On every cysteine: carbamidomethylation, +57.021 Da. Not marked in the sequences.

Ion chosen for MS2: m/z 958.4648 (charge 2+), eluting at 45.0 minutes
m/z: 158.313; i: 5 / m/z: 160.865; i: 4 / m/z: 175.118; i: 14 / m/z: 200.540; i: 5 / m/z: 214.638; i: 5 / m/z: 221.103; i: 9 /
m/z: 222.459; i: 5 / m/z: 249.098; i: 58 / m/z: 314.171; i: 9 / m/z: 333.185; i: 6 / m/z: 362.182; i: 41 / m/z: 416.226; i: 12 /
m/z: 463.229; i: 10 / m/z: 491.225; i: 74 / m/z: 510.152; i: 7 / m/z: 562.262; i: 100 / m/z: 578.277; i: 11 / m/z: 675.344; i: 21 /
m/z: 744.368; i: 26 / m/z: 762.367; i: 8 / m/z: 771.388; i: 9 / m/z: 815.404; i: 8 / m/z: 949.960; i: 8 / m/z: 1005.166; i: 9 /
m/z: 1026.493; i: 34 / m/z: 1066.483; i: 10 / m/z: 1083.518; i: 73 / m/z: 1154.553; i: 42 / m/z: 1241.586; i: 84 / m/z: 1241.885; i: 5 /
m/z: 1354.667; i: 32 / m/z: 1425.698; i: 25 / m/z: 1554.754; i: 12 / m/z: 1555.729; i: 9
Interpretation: (-17.03)-QHLEALSAGPGTSGSHLDR
Confidence: 99%
Molecular formula: C80H126N26O29 | Backbone bonds with an ion: 9 of 18 | From protein: ATP-binding cassette sub-family A member 2 (ABCA2, Q9BZC7) | Residues: 125-143 | Protein's organism: Homo sapiens | Measured neutral mass: 1914.915 Da | Residues whose order the peaks leave open: Q1-H2, P10-D18
Peak labels: y1 = 175.118, a2 = 221.103, b2 = 249.098, internal-LEA = 314.171, b3 = 362.182, a4 = 463.229, b4 = 491.225, b5 = 562.262, b6 = 675.344, b7-H2O = 744.368, b8-H2O = 815.404, precursor-NH3^2 = 949.960, y10 = 1026.493, y11-NH3 = 1066.483, y11 = 1083.518, y12 = 1154.553, y13 = 1241.586, y14 = 1354.667, y15 = 1425.698, y16 = 1554.754

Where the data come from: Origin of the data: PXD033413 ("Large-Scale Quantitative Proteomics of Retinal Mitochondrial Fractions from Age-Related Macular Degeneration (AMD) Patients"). Taxonomy: Homo sapiens. Experimental condition: material: retinal pigment epithelium, organelle-enriched fraction; clinical group: no AMD (Minnesota Grading System stage 1). Proteins were digested with trypsin. The instrument in this experiment was Orbitrap Fusion Lumos.